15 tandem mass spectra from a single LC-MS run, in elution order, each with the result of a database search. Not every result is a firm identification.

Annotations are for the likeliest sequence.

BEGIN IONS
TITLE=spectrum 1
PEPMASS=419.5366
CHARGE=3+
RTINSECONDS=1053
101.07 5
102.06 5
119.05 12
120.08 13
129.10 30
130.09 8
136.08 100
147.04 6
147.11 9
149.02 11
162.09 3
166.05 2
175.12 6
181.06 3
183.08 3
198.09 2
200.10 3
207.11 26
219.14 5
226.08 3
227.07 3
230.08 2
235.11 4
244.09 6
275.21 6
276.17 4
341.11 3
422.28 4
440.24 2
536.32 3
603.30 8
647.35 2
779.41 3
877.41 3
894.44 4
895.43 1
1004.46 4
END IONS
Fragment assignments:
147.11  y1
275.21  y2
422.28  y3
536.32  y4
779.41  y6
894.44  y7
235.11  b2
129.10  y1-H2O
130.09  y1-NH3
647.35  y5-H2O
877.41  y7-NH3
207.11  a2
200.10  AQ internal
230.08  DN internal
244.09  QD internal
276.17  FK internal
101.07  immonium Q
102.06  immonium E
120.08  immonium F
136.08  immonium Y
Best candidate: YAQDNENFKK
ID confidence: confident, 99%

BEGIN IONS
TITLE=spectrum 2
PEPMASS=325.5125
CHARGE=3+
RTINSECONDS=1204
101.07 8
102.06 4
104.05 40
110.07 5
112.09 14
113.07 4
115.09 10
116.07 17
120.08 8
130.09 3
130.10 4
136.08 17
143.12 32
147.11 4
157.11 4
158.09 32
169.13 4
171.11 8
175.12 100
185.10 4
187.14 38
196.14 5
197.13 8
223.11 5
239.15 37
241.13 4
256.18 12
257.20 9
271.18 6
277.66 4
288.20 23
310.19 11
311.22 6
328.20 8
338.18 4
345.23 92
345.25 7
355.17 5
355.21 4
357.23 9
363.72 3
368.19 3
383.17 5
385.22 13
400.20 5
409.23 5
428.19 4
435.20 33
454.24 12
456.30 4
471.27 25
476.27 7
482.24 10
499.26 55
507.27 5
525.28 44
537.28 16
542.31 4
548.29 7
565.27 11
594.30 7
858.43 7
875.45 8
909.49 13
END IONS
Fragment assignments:
175.12  y1
288.20  y2
345.23  y3
476.27  y4
875.45  y7
256.18  b2
385.22  b3
499.26  b4
157.11  y1-H2O
158.09  y1-NH3
271.18  y2-NH3
328.20  y3-NH3
858.43  y7-NH3
239.15  b2-NH3
368.19  b3-NH3
482.24  b4-NH3
241.13  b4-H2O++
357.23  a3
471.27  a4
143.12  GL-CO internal
171.11  GL internal
102.06  immonium E
104.05  immonium M
112.09  immonium R-NH3
Best candidate: VRENMGLR
ID confidence: confident, 99%

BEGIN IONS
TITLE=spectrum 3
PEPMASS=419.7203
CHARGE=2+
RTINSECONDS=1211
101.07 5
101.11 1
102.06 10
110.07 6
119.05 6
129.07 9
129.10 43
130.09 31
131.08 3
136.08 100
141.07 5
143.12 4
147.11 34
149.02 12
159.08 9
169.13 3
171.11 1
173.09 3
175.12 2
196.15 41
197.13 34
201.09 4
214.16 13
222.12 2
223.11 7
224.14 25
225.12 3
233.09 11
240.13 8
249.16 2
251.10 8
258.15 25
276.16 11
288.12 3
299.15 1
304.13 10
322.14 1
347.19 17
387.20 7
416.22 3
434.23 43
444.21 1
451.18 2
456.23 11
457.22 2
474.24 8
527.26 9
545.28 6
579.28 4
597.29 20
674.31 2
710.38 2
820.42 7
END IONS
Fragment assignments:
147.11  y1
276.16  y2
347.19  y3
434.23  y4
597.29  y5
299.15  y5++
710.38  y6
129.10  y1-H2O
130.09  y1-NH3
258.15  y2-H2O
416.22  y4-H2O
579.28  y5-H2O
224.14  b2-H2O
225.12  b2-NH3
387.20  b3-H2O
474.24  b4-H2O
545.28  b5-H2O
674.31  b6-H2O
101.07  a1
214.16  a2
131.08  SA-CO internal
141.07  SA-H2O internal
159.08  SA internal
173.09  AE-CO internal
201.09  AE internal
223.11  YS-CO internal
233.09  YS-H2O internal
251.10  YS internal
288.12  SAE internal
304.13  YSA-H2O internal
322.14  YSA internal
451.18  YSAE internal
101.11  immonium K
102.06  immonium E
136.08  immonium Y
Best candidate: QLYSAEK
ID confidence: confident, 99%

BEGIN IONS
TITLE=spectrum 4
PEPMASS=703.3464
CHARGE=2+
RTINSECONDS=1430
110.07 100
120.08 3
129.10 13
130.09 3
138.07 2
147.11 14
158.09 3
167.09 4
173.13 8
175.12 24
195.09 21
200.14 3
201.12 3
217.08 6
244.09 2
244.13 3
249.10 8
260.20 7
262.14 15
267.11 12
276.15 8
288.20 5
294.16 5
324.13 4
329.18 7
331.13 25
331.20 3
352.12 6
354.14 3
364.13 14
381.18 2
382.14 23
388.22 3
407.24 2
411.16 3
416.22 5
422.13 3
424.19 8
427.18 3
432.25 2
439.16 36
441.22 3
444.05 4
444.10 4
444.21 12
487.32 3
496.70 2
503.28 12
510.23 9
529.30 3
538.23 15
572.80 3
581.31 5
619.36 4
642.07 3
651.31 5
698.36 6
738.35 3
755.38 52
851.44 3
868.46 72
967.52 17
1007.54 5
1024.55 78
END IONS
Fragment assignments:
175.12  y1
441.22  y3
698.36  y6
755.38  y7
868.46  y8
967.52  y9
1024.55  y10
581.31  y11++
382.14  b3
439.16  b4
538.23  b5
651.31  b6
158.09  y1-NH3
424.19  y3-NH3
738.35  y7-NH3
851.44  y8-NH3
1007.54  y10-NH3
572.80  y11-NH3++
364.13  b3-H2O
217.08  a2
354.14  a3
411.16  a4
510.23  a5
167.09  HG-CO internal
195.09  HG internal
249.10  EH-H2O internal
267.11  EH internal
294.16  HGV internal
324.13  EHG internal
407.24  HGVI internal
110.07  immonium H
Best candidate: DEHGVIGSGIHER
ID confidence: confident, 99%

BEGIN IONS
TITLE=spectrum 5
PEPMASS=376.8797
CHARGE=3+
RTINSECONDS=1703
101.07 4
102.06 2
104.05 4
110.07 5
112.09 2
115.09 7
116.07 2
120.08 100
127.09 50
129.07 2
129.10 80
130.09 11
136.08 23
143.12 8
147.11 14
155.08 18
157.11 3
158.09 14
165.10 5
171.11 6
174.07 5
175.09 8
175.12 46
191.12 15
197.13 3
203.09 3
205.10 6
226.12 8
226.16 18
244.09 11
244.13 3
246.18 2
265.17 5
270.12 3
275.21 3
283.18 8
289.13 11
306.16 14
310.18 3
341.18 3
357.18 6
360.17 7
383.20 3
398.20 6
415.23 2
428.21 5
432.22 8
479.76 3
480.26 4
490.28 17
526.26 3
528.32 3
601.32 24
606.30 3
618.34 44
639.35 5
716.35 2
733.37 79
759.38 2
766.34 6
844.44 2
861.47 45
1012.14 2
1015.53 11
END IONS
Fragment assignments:
175.12  y1
306.16  y2
490.28  y4
618.34  y5
733.37  y6
861.47  y7
479.76  y8++
1015.53  y9
171.11  b2
639.35  b6
157.11  y1-H2O
158.09  y1-NH3
289.13  y2-NH3
360.17  y3-NH3
601.32  y5-NH3
716.35  y6-NH3
844.44  y7-NH3
143.12  a2
127.09  GP-CO internal
155.08  GP internal
175.09  AM-CO internal
203.09  AM internal
226.16  PK internal
244.09  DQ internal
244.13  KD internal
283.18  GPK internal
341.18  PKD internal
357.18  DQL internal
398.20  GPKD internal
428.21  DQLA internal
101.07  immonium Q
104.05  immonium M
112.09  immonium R-NH3
Best candidate: IGPKDQLAMR
ID confidence: confident, 99%

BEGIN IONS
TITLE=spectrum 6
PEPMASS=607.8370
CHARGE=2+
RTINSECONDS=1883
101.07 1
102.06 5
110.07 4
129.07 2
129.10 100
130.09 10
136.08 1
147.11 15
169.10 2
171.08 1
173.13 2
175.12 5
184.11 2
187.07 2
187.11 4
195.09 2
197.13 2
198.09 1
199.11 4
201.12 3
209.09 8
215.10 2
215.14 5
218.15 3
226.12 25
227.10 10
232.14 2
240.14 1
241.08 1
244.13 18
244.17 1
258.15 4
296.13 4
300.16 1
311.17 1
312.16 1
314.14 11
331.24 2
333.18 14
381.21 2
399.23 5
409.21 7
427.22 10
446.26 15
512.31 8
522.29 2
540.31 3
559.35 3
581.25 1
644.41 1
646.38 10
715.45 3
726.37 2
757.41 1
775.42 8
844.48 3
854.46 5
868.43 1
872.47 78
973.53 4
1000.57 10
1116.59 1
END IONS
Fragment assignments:
147.11  y1
333.18  y3
446.26  y4
559.35  y5
646.38  y6
775.42  y7
872.47  y8
1000.57  y9
215.10  b2
129.10  y1-H2O
130.09  y1-NH3
258.15  y2-H2O
757.41  y7-H2O
854.46  y8-H2O
187.11  a2
296.13  PES-H2O internal
300.16  LGE internal
314.14  PES internal
427.22  PESL internal
540.31  PESLL internal
102.06  immonium E
Best candidate: VDKPESLLGEK
ID confidence: confident, 99%

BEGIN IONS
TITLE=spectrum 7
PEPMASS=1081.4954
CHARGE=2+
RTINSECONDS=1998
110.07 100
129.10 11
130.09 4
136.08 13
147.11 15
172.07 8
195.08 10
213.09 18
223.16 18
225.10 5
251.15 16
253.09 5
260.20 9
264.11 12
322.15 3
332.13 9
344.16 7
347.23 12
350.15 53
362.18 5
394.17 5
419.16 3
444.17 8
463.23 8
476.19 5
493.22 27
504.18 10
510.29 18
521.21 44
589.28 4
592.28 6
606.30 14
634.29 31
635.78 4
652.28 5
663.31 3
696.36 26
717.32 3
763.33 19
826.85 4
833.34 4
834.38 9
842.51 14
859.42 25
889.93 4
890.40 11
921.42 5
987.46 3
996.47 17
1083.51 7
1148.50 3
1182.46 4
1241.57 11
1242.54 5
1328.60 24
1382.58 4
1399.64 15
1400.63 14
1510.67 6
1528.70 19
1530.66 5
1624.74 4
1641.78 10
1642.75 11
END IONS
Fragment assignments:
147.11  y1
260.20  y2
347.23  y3
510.29  y4
696.36  y6
859.42  y7
996.47  y8
1083.51  y9
1241.57  y11
1328.60  y12
1399.64  y13
1528.70  y14
1641.78  y15
889.93  y16++
172.07  b2
521.21  b5
634.29  b6
763.33  b7
834.38  b8
921.42  b9
652.28  b13++
826.85  b16++
129.10  y1-H2O
130.09  y1-NH3
1510.67  y14-H2O
1624.74  y15-NH3
987.46  y18-NH3++
504.18  b5-NH3
1148.50  b12-H2O
493.22  a5
606.30  a6
213.09  PD internal
223.16  HI-CO internal
225.10  SH internal
251.15  HI internal
253.09  DH internal
350.15  PDH internal
463.23  PDHI internal
663.31  PDHIEA internal
110.07  immonium H
136.08  immonium Y
Best candidate: GNPDHIEASSASHYGEYSLK
ID confidence: confident, 99%

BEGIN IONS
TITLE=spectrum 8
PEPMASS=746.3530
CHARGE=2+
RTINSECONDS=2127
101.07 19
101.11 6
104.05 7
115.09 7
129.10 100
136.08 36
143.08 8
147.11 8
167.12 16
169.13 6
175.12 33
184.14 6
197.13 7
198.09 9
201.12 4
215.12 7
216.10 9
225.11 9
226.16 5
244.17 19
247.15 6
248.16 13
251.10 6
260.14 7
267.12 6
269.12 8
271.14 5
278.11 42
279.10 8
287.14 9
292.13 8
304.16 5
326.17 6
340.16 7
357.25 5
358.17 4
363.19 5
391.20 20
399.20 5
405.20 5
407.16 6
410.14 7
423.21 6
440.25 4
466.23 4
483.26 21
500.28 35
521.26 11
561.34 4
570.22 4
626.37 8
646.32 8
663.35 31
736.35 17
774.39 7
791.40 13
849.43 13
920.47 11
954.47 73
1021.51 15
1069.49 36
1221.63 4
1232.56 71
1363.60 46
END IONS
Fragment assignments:
175.12  y1
304.16  y2
500.28  y4
663.35  y5
791.40  y6
954.47  y7
1069.49  y8
1232.56  y9
1363.60  y10
260.14  b2
423.21  b3
287.14  y2-NH3
483.26  y4-NH3
646.32  y5-NH3
405.20  b3-H2O
101.11  a1
169.13  PV-CO internal
197.13  PV internal
251.10  YD-CO internal
279.10  YD internal
292.13  YQ internal
326.17  PVE internal
407.16  DYQ internal
410.14  MYD internal
570.22  YDYQ internal
104.05  immonium M
136.08  immonium Y
Best candidate: KMYDYQYPVER
ID confidence: confident, 99%
Probable co-eluting peptide: AAQSLTALSQSADTK (2+), giving b2 143.08, y1 147.11, y2 248.16, b3 271.14, b4 358.17, y3 363.19, y5 521.26, y7 736.35, y8 849.43, y9 920.47, y10 1021.51

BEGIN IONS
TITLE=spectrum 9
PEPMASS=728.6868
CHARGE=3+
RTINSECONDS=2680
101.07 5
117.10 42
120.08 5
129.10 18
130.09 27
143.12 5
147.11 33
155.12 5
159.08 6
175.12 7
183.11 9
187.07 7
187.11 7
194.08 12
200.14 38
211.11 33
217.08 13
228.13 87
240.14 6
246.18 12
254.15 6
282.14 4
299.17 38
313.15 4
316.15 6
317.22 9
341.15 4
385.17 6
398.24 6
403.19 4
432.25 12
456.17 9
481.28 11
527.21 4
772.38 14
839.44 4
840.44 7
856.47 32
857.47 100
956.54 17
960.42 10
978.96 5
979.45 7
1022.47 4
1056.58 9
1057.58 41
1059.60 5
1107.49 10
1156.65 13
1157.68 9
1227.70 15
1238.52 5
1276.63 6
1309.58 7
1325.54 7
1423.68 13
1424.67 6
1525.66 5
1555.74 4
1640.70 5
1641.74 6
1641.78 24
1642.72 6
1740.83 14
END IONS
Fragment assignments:
147.11  y1
246.18  y2
317.22  y3
432.25  y4
772.38  y7
1276.63  y11
1423.68  y12
1641.78  y14
1740.83  y15
978.96  y17++
228.13  b2
979.45  b9
129.10  y1-H2O
130.09  y1-NH3
211.11  b2-NH3
200.14  a2
316.15  TDV internal
341.15  PQD internal
403.19  TDVS internal
456.17  PQDD internal
527.21  PQDDA internal
120.08  immonium F
Best candidate: VQTDVSMFANRYPQDDAVK
ID confidence: confident, 99%
Probable co-eluting peptide: NLAVTVPTNIQQR (2+), giving y1 175.12, b3 299.17, b4 398.24, y7 856.47, y9 1056.58

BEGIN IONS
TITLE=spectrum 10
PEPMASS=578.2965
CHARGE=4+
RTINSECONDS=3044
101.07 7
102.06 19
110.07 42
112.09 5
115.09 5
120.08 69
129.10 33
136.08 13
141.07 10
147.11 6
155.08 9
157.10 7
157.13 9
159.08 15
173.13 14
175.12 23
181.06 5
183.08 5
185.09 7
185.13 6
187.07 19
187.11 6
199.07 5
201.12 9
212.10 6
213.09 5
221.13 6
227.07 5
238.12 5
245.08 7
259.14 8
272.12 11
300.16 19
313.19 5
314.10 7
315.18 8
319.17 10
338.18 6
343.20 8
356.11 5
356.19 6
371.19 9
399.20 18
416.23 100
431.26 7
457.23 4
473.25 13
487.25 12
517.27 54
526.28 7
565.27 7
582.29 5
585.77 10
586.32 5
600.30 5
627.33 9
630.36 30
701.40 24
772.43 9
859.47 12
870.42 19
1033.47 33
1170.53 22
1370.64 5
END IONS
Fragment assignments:
175.12  y1
526.28  y4
627.33  y5
870.42  y7
1033.47  y8
1170.53  y9
585.77  y9++
1370.64  y11
487.25  b5
586.32  b6
272.12  GVD internal
338.18  SIH internal
102.06  immonium E
110.07  immonium H
112.09  immonium R-NH3
120.08  immonium F
136.08  immonium Y
Best candidate: SKGVDVPGTVSIHYNETGFFR
ID confidence: probable, 90%
Probable co-eluting peptide: ADIAQTFGSGEEDESAAITPSGR (4+), giving b2 187.07, b3 300.16, y3 319.17, b4 371.19, y4 416.23, y5 517.27, b6 600.30, y6 630.36, y7 701.40, y9 859.47

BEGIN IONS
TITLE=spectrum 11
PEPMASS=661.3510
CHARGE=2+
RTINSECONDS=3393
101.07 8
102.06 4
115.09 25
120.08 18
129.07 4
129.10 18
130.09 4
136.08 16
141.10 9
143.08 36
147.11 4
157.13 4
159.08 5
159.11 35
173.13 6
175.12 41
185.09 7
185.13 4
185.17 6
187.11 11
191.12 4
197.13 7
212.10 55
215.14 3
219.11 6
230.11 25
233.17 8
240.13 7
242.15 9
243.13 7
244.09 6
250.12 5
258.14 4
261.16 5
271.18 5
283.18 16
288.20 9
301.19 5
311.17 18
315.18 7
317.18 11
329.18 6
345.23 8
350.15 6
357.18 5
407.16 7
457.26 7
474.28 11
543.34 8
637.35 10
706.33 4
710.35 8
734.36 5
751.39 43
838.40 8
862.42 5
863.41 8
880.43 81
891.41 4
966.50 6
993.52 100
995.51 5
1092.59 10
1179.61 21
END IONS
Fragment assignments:
175.12  y1
288.20  y2
474.28  y3
637.35  y4
751.39  y5
880.43  y6
993.52  y7
1092.59  y8
1179.61  y9
143.08  b2
230.11  b3
329.18  b4
271.18  y2-NH3
457.26  y3-NH3
734.36  y5-NH3
862.42  y6-H2O
863.41  y6-NH3
212.10  b3-H2O
311.17  b4-H2O
115.09  a2
301.19  a4
159.08  AS internal
159.11  SV-CO internal
187.11  SV internal
215.14  IE-CO internal
240.13  ASV-H2O internal
243.13  IE internal
244.09  EN internal
258.14  ASV internal
350.15  YW internal
357.18  IEN internal
407.16  ENY internal
102.06  immonium E
136.08  immonium Y
Best candidate: AASVIENYWIR
ID confidence: confident, 99%
Probable co-eluting peptide: GALLFALDTDKQSYDVAR (3+), giving b2 129.07, b3 242.15, y3 345.23, y6 710.35, y7 838.40, y8 966.50

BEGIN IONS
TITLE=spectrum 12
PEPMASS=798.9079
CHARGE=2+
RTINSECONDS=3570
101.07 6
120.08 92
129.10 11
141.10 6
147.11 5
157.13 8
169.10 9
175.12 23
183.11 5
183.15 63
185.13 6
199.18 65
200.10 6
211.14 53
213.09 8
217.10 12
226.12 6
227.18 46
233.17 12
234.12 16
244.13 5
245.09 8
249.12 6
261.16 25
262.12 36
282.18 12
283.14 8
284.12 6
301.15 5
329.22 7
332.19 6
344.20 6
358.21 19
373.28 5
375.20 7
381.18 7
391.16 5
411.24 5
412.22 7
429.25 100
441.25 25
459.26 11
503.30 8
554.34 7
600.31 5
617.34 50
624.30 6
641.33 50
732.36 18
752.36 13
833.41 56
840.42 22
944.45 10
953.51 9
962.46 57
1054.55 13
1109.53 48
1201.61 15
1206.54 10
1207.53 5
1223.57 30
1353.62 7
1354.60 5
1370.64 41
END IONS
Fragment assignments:
175.12  y1
503.30  y4
617.34  y5
732.36  y6
833.41  y7
962.46  y8
1109.53  y9
1223.57  y10
1370.64  y11
227.18  b2
600.31  y5-NH3
944.45  y8-H2O
1206.54  y10-NH3
199.18  a2
234.12  FN-CO internal
262.12  FN internal
375.20  LFN internal
391.16  NFE internal
101.07  immonium Q
120.08  immonium F
Best candidate: ILFNFETDNSQLR
ID confidence: confident, 99%
Probable co-eluting peptide: LAPLFTIAQPDPANK (2+), giving y1 147.11, b2 185.13, y2 261.16, b3 282.18, y3 332.19, y4 429.25, y6 641.33, y8 840.42, y9 953.51

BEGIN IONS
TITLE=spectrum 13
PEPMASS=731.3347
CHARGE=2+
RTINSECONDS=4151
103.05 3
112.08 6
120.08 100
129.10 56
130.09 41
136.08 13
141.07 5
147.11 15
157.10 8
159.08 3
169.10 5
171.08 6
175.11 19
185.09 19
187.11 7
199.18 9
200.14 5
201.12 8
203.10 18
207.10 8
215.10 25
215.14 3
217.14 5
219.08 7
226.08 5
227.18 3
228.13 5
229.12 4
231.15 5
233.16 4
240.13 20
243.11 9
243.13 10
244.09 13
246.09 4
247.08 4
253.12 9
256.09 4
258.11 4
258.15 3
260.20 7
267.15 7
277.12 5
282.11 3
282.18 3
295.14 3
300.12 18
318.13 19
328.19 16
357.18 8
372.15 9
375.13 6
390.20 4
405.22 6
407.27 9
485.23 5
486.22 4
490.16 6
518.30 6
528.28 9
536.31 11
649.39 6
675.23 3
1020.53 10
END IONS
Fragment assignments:
253.12  y2
528.28  y4
203.10  b2
318.13  b3
185.09  b2-H2O
300.12  b3-H2O
675.23  b6-NH3
175.11  a2
357.18  NEL internal
375.13  MNE internal
405.22  EKF internal
490.16  DMNE internal
120.08  immonium F
Best candidate: TTDMNELEKFFS
ID confidence: probable, 90%
Probable co-eluting peptide: VDLLNQEIEFLK (2+), giving y1 147.11, b2 215.10, y2 260.20, b3 328.19, y3 407.27, y4 536.31, y5 649.39, y8 1020.53

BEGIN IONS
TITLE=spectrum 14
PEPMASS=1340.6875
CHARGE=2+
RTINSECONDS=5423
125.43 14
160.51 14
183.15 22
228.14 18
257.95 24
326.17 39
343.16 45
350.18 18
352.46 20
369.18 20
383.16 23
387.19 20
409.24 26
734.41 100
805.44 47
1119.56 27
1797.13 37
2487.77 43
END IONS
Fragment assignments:
409.24  y3
734.41  y6
805.44  y7
1119.56  y10
343.16  b3
228.14  NL internal
326.17  PLD internal
387.19  ASLD internal
Best candidate: IDNLGMAYASLDALIAQDAPLDYVK
ID confidence: possible, 60%

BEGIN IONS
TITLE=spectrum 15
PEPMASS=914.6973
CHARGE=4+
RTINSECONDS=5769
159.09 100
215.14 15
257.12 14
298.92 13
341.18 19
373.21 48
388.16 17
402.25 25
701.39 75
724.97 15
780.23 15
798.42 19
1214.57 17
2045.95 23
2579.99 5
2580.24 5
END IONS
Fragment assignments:
402.25  y3
701.39  y6
257.12  b3
388.16  b4
159.09  immonium W
Best candidate: AQGMPTSADIADQWLELIPC(+57.02)GWSAEQVALDNLR
ID confidence: possible, 60%

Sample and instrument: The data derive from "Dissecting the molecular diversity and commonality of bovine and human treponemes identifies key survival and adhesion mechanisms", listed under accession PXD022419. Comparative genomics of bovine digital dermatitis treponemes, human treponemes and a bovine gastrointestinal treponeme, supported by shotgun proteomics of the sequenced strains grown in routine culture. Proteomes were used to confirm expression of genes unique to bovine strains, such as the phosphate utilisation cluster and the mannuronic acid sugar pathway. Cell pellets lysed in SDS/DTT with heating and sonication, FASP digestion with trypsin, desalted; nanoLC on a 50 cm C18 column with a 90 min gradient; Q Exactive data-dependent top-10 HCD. Recorded for this sample: material: cell pellet. Peptides were generated by digestion with trypsin. The spectra were recorded on Q Exactive.